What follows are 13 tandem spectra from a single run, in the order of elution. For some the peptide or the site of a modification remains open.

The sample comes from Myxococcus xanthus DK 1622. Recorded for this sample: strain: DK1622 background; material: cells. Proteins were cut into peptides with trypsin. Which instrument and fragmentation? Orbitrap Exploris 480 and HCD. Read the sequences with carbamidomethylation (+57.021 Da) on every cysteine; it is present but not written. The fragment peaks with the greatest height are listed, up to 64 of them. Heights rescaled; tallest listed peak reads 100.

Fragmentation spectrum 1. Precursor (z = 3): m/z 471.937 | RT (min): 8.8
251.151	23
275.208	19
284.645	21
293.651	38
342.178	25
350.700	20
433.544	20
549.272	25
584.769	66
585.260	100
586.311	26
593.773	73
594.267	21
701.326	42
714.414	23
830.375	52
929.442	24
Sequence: HLAAIGHPVAGDKK
Confidence: 60%
Next best: other (40%)
Labelled peaks: b2 at 251.151, y2 at 275.208, b7²⁺ at 350.700, y7 at 714.414

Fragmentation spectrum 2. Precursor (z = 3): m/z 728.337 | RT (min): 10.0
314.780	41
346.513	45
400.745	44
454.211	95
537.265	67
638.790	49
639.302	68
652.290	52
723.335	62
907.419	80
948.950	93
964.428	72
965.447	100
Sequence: ESAPAQHVSPSQGPSADSSSTR
Confidence: 90%
Modifications: none; From protein: CapA family protein (MXAN_0010, Q1DGC9); Location: 22-43; Protein's organism: Myxococcus xanthus
Labelled peaks: b9²⁺ at 454.211, y5 at 537.265, b13²⁺ at 638.790, y6 at 652.290, y7 at 723.335, b9 at 907.419, y10 at 964.428

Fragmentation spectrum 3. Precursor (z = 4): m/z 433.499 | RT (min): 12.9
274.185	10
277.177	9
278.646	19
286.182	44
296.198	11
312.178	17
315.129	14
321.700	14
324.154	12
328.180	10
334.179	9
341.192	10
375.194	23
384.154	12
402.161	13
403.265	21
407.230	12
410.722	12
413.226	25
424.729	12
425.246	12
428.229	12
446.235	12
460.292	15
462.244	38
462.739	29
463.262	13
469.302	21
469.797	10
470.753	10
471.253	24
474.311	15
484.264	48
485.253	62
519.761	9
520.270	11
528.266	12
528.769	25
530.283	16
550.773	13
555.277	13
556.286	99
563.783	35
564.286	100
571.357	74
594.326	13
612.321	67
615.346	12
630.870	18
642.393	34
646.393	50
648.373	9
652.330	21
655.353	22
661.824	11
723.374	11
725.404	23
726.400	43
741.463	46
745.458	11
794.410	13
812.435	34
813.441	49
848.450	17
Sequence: AAAEKPPEPVVAPAAGKK
Confidence: 90%
Modifications: none; From protein: Uncharacterized protein (MXAN_7460, Q1CVK8); Location: 82-99; Protein's organism: Myxococcus xanthus
Labelled peaks: y6²⁺ at 286.182, int PVV at 296.198, y7²⁺ at 321.700, int PPE at 324.154, y4 at 403.265, b9²⁺ at 446.235, y10²⁺ at 469.302, b5 at 471.253, y5 at 474.311, y6 at 571.357, y13²⁺ at 630.870, y7 at 642.393, y8 at 741.463, b8 at 794.410
Looks chimeric with: GLADQSIQATHR, charge 3, m/z 432.89; its peaks: y2 at 312.178, y3 at 413.226, y4 at 484.264, y5 at 612.321, y6 at 725.404, y7 at 812.435

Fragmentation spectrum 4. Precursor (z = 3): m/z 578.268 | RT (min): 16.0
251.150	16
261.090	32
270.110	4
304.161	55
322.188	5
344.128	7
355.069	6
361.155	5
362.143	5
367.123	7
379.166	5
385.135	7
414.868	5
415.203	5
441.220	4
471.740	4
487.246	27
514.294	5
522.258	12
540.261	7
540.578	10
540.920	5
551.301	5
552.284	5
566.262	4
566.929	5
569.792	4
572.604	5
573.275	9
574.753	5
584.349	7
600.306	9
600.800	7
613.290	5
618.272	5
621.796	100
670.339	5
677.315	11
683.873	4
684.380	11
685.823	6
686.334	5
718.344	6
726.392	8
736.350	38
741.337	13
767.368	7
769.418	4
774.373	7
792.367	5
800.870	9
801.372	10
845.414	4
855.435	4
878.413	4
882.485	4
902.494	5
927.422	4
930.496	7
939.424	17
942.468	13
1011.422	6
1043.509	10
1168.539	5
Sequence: EDASMGVTSESVVHER
Confidence: 90%
Modifications: none; From protein: D-ala D-ala ligase domain protein (MXAN_5951, Q1CZT5); Location: 169-184; Protein's organism: Myxococcus xanthus
Labelled peaks: y2 at 304.161, b4-H2O at 385.135, y3 at 441.220, y8²⁺ at 471.740, y9²⁺ at 522.258, y11²⁺ at 600.306, y6 at 726.392, y14-NH3²⁺ at 736.350, y7 at 855.435, y8 at 942.468, y9 at 1043.509

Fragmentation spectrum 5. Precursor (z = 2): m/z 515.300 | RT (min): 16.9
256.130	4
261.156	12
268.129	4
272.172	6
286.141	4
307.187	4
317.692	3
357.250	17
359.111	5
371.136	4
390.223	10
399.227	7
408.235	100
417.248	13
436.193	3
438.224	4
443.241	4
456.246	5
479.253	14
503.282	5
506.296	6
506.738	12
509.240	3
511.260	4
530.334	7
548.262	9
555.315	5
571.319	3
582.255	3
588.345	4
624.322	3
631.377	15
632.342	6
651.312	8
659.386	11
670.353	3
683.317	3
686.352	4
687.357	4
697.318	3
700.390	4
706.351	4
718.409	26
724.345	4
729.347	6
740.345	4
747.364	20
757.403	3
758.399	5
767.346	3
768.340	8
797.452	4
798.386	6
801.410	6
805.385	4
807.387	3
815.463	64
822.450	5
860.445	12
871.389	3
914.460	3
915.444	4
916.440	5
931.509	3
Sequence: LTPSTLGVNK
Confidence: 99%
Modifications: none; From protein: DnaK family protein (MXAN_7025, Q1CWT5); Location: 36-45; Protein's organism: Myxococcus xanthus
Labelled peaks: y2 at 261.156, int TPS-H2O at 268.129, int TPS at 286.141, y6-H2O²⁺ at 307.187, b4 at 399.227, y8²⁺ at 408.235, y4 at 417.248, int PSTLG at 456.246, parent-H2O²⁺ at 506.296, y5 at 530.334, int PSTLGV at 555.315, y6 at 631.377, y7 at 718.409, y8-H2O at 797.452, y8 at 815.463

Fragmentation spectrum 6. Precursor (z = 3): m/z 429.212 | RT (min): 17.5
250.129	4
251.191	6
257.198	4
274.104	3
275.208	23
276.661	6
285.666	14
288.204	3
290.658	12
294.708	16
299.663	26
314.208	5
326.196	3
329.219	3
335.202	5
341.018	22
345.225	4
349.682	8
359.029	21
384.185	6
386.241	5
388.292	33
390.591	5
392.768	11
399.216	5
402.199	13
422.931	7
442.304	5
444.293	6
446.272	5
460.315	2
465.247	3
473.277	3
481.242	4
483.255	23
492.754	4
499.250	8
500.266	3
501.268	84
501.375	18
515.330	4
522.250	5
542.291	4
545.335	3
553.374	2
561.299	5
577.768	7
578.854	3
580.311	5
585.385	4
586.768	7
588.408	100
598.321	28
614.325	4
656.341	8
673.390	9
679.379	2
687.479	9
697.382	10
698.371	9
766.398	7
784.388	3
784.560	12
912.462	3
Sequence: IEMDVHDGTLR
Confidence: 90%
Modifications: none; From protein: Lipoprotein (MXAN_0022, Q1DGB8); Location: 88-98; Protein's organism: Myxococcus xanthus
Labelled peaks: y2 at 288.204, y6²⁺ at 349.682, y7²⁺ at 399.216, y4 at 446.272, y9²⁺ at 522.250, y5 at 561.299, y10-H2O²⁺ at 577.768, y10²⁺ at 586.768, y8 at 912.462
Looks chimeric with: DGTKVPVSILKK, charge 3, m/z 428.93; its peaks: b3 at 274.104, y2 at 275.208, y3 at 388.292, b4 at 402.199, b5 at 501.268, y4 at 501.375, y5 at 588.408, b6 at 598.321, y6 at 687.479

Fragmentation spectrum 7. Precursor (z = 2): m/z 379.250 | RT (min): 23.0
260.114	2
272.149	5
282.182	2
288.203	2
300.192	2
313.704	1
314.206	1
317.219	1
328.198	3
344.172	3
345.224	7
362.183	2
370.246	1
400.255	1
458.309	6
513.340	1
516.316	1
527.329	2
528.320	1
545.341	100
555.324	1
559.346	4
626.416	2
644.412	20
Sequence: IVSLLGR
Confidence: 99%
Modifications: none; From protein: Serine/threonine protein kinase (MXAN_6183, Q1CZ59); Location: 21-27; Protein's organism: Myxococcus xanthus
Labelled peaks: b3-H2O at 282.182, b3 at 300.192, y6-H2O²⁺ at 313.704, int SLL at 314.206, y3-NH3 at 328.198, y3 at 345.224, parent-H2O²⁺ at 370.246, y4 at 458.309, y5-H2O at 527.329, y5 at 545.341, y6 at 644.412

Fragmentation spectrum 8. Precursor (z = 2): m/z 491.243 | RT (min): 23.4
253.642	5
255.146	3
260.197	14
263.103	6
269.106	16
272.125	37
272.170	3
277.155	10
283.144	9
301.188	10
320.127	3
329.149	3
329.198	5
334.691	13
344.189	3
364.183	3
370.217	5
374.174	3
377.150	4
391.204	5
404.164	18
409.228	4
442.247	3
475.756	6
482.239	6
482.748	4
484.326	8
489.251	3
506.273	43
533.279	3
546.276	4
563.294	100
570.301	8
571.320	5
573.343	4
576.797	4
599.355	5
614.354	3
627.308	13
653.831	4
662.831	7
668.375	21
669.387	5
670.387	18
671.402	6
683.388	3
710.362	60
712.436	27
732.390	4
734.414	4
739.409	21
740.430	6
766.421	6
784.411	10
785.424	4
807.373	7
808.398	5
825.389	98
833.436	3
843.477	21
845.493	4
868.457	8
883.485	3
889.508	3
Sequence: GVDFGPSFR
Confidence: 99%
Modifications: none; From protein: Polyketide synthase (MXAN_4528, Q1D3S7); Location: 1082-1090; Protein's organism: Myxococcus xanthus
Labelled peaks: y4²⁺ at 253.642, int DF at 263.103, b3 at 272.125, int DFG at 320.127, y3-H2O at 391.204, parent-H2O²⁺ at 482.239, y4-NH3 at 489.251, y4 at 506.273, y5 at 563.294, y6 at 710.362, b8 at 807.373, y7 at 825.389

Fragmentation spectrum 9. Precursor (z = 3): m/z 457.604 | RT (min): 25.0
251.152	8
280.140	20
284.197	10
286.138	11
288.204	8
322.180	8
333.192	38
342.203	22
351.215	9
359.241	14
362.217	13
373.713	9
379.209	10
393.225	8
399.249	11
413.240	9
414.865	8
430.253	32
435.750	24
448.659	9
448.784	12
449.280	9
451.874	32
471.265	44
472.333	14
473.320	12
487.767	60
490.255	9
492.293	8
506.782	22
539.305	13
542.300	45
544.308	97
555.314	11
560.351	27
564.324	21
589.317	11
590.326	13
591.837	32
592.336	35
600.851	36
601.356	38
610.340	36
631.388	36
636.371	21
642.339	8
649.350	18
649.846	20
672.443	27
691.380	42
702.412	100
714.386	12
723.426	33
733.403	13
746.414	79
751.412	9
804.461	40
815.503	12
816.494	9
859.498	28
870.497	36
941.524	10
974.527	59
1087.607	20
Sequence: VAILDIDASGKIR
Confidence: 99%
Modifications: none; From protein: Ribosomal protein S1 family protein (MXAN_3559, Q1D6H1); Location: 492-504; Protein's organism: Myxococcus xanthus
Labelled peaks: b3 at 284.197, y2 at 288.204, int ILD at 342.203, y7²⁺ at 373.713, int AILD at 413.240, y8²⁺ at 430.253, y4 at 473.320, y9²⁺ at 487.767, y10²⁺ at 544.308, y5 at 560.351, y11-NH3²⁺ at 592.336, y11²⁺ at 600.851, y11²⁺ 13C at 601.356, y6 at 631.388, y12²⁺ at 636.371, y7 at 746.414, y8 at 859.498, y9 at 974.527, y10 at 1087.607
Looks chimeric with: ADVAAHITGTVWK, charge 3, m/z 456.91; its peaks: b3 at 286.138, y2 at 333.192, y5 at 590.326, y6 at 691.380, y7 at 804.461, y8 at 941.524

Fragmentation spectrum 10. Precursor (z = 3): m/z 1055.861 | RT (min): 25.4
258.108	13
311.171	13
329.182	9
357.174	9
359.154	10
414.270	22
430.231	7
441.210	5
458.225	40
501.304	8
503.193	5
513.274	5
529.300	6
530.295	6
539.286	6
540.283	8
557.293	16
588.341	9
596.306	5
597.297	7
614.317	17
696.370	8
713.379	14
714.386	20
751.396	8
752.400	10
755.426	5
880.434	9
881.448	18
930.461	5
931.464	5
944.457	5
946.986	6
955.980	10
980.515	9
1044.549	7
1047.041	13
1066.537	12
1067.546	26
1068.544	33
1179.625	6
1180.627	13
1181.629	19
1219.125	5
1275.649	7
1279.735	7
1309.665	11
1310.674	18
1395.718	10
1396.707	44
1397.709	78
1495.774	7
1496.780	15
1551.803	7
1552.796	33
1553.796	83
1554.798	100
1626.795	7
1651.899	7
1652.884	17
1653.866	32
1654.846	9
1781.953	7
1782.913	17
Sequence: LCNDIIADENEREEGKPQVSLPTPAEIK
Confidence: 60%
Next best: other (40%)
Labelled peaks: b4 at 503.193, y7 at 755.426, y22²⁺ at 1219.125, y23²⁺ at 1275.649, y12 at 1279.735
Looks chimeric with: VTQEVGVSEISVEYSSPAVK, charge 2, m/z 1054.54; its peaks: b3 at 329.182, y4 at 414.270, b4 at 458.225, y5 at 501.304, b5 at 557.293, y6 at 588.341, b6 at 614.317, y7 at 751.396, y11 at 1179.625, y15 at 1551.803

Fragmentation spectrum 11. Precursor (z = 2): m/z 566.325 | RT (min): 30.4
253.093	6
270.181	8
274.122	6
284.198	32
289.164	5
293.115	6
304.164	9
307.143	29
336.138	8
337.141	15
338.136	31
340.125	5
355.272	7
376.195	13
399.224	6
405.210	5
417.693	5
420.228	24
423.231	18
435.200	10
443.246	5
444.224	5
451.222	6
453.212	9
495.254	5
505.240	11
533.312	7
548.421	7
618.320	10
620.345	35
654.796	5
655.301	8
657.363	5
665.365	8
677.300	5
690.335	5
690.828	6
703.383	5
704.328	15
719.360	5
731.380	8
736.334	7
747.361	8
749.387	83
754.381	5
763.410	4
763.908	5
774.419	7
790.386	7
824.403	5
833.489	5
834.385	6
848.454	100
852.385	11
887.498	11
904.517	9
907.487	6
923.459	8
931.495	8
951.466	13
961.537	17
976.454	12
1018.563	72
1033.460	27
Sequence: IGIVESILCK
Confidence: 99%
Modifications: only the fixed ones; From protein: HAMP domain/HD domain protein (MXAN_2061, Q1DAN3); Location: 429-438; Protein's organism: Myxococcus xanthus
Labelled peaks: int GIV at 270.181, int LC at 274.122, b3 at 284.198, y2 at 307.143, int GIVE at 399.224, y3 at 420.228, y4 at 533.312, y5 at 620.345, y6-H2O at 731.380, y6 at 749.387, y7 at 848.454, y8 at 961.537, y9 at 1018.563

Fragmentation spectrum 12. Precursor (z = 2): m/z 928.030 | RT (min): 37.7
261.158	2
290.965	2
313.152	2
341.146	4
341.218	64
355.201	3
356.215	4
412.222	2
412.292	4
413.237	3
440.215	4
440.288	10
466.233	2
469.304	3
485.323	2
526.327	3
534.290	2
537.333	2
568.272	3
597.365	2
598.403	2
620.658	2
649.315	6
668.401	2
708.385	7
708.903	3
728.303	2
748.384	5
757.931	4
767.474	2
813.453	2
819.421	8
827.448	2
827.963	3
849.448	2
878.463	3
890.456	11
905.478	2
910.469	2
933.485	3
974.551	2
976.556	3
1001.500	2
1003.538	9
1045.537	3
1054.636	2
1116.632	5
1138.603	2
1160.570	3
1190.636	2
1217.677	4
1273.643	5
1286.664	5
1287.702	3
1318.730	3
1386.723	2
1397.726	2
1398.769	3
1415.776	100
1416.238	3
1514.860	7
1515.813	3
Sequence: LVQVPTTLLAAVDSSVGGK
Confidence: 99%
Modifications: none; From protein: 3-dehydroquinate synthase (MXAN_3521, Q1D6K8); Location: 83-101; Protein's organism: Myxococcus xanthus
Labelled peaks: y3 at 261.158, b3 at 341.218, a4 at 412.292, int PTTL at 413.237, b4 at 440.288, int PTTLL at 526.327, y6 at 534.290, b5 at 537.333, int PTTLLA at 597.365, y7 at 649.315, y15²⁺ at 708.385, y8 at 748.384, y16²⁺ at 757.931, y17-NH3²⁺ at 813.453, y9 at 819.421, y10 at 890.456, y11 at 1003.538, y12 at 1116.632, y13 at 1217.677, y14 at 1318.730, y15-NH3 at 1398.769, y15 at 1415.776, y16 at 1514.860

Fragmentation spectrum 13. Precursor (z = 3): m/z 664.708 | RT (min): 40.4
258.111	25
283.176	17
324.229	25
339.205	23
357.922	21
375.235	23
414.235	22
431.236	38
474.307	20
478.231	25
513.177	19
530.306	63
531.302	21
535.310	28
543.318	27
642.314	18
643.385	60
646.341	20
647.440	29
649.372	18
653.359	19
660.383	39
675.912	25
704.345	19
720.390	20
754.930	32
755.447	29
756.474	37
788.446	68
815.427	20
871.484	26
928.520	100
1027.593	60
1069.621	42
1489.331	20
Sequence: GAELAAEPILVGDLLVQGAR
Confidence: 90%
Modifications: none; From protein: diacylglycerol O-acyltransferase (MXAN_1127, Q1DD86); Location: 195-214; Protein's organism: Myxococcus xanthus
Labelled peaks: b3 at 258.111, int PIL at 324.229, y4 at 431.236, y5 at 530.306, b7 at 642.314, y6 at 643.385, y13²⁺ at 675.912, y7 at 756.474, y8 at 871.484, y9 at 928.520, y10 at 1027.593